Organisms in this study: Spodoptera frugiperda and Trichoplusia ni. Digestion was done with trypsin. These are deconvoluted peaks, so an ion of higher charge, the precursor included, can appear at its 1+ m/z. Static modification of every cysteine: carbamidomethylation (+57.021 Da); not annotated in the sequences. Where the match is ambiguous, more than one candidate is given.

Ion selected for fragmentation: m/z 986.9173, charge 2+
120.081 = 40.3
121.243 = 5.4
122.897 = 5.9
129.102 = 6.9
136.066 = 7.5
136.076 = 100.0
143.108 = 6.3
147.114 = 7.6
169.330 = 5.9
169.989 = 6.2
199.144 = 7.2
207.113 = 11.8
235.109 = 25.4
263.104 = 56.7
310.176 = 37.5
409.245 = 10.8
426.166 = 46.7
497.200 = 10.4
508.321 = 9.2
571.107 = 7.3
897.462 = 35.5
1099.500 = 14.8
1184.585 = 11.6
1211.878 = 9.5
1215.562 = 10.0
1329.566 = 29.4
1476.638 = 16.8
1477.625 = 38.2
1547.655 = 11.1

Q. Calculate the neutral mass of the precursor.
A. With 1.00728 as the proton mass, (m/z − 1.00728) × 2 = 1971.820 Da.

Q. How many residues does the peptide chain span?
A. Number of residues: 16.

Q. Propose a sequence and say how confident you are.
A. FDYAFDDSCTNEVVYK (99%)

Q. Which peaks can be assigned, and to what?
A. {"y1": 147.114, "y2": 310.176, "y3": 409.245, "y4": 508.321, "y9": 1099.500, "y11": 1329.566, "y12": 1476.638, "y13": 1547.655, "b2": 263.104, "b3": 426.166, "b4": 497.200, "y1-H2O": 129.102, "a2": 235.109, "internal-VV": 199.144, "immonium F": 120.081, "immonium Y": 136.076}

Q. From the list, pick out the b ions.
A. b2, b3 and b4.

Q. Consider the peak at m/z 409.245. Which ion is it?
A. The identity of the m/z 409.245 peak is y3: the last 3 residues (VYK), charge 1+.

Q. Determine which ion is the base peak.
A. The peak at m/z 136.076 belongs to immonium Y, i.e. the immonium ion of tyrosine.

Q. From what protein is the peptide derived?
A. Kinesin-like protein (LOC118278332, A0A9R0DI02, Spodoptera frugiperda), residues 388 to 403; it is shared, with other genes numbering 2.